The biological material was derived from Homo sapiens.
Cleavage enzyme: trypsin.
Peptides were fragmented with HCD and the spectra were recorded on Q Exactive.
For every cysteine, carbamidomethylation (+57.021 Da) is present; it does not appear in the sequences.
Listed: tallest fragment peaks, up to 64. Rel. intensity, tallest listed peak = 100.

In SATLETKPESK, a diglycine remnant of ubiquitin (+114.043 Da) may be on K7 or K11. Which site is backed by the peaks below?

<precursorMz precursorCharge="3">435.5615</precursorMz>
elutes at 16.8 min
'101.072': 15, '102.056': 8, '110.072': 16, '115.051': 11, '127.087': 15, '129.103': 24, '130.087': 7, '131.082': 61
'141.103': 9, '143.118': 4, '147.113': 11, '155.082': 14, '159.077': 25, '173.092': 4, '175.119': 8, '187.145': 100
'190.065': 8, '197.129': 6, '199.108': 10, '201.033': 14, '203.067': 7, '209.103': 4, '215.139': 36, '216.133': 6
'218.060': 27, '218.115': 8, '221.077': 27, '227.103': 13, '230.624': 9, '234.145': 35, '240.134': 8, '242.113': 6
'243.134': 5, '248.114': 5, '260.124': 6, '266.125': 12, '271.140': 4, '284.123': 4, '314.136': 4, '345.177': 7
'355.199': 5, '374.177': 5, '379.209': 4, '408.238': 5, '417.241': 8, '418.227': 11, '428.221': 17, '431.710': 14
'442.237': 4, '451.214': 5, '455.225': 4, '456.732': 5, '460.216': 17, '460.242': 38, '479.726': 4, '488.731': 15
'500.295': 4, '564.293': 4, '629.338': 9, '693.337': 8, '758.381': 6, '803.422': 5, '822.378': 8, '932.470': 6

Site = K7; peptide = SATLETK[GG]PESK. A fit to y1+ at 147.113, y2+ at 234.145 and y4+ at 460.242 is obtained with K7 and not with K11.

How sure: secure
Ions assigned: 131.082 = a2+; 460.242 = y4+; 234.145 = y2+; 159.077 = b2+; 129.103 = y1-H2O+; 147.113 = y1+; 230.624 = y4++; 102.056 = imm E; 130.087 = y1-NH3+; 345.177 = y3-H2O+; 242.113 = b3-H2O+; 260.124 = b3+; 932.470 = y7+; 216.133 = y2-H2O+; 355.199 = b4-H2O+; 803.422 = y6+; 173.092 = y3-H2O++; 314.136 = int. PES